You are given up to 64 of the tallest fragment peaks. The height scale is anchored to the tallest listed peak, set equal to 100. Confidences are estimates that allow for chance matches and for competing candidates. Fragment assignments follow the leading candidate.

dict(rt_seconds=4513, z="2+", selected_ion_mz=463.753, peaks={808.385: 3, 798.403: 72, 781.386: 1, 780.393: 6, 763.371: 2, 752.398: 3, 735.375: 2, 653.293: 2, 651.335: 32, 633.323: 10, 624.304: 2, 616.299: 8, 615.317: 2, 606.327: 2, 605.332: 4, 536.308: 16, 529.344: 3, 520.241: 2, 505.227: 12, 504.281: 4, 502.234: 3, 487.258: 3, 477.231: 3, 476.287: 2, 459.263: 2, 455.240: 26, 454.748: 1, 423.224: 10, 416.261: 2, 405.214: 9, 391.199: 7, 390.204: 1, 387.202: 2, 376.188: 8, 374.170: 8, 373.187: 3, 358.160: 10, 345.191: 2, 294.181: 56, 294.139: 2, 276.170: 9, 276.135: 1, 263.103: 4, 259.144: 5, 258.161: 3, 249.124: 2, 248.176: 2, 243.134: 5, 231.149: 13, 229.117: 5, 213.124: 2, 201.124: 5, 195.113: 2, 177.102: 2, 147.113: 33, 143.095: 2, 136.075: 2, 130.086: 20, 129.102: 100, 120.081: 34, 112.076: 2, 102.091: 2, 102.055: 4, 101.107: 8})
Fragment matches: 101.107: a1, 102.055: imm E, 120.081: imm F, 129.102: y1-H2O, 130.086: y1-NH3, 147.113: y1, 201.124: internal DI-CO, 229.117: internal DI, 243.134: internal IE, 248.176: a2, 258.161: b2-H2O, 259.144: b2-NH3, 263.103: internal FD, 276.170: b2, 294.181: y2, 358.160: internal DIE, 373.187: b3-H2O, 374.170: b3-NH3, 376.188: internal FDI, 390.204: internal IEF, 391.199: b3, 405.214: y3-H2O, 423.224: y3, 454.748: p-H2O++, 455.240: p-NH3++, 476.287: a4, 487.258: b4-NH3, 504.281: b4, 505.227: internal FDIE, 536.308: y4, 605.332: a5, 615.317: b5-H2O, 616.299: b5-NH3, 633.323: b5, 651.335: y5, 752.398: a6, 763.371: b6-NH3, 780.393: b6, 798.403: y6
Peptide candidates: {"KFDIEFK": "secure, 99%"}
Mods: none
Calculated mass: 925.4909 Da
Share of listed intensity explained: 90%
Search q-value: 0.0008
Order not shown by the fragments: none

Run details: Species listed for the study: Ramazzottius varieornatus and Hypsibius exemplaris. Experimental condition: material: storage cells; treatment: starved 48 h. Proteins were subjected to digestion with trypsin. MS instrument: Orbitrap Exploris 480 | fragmentation: HCD.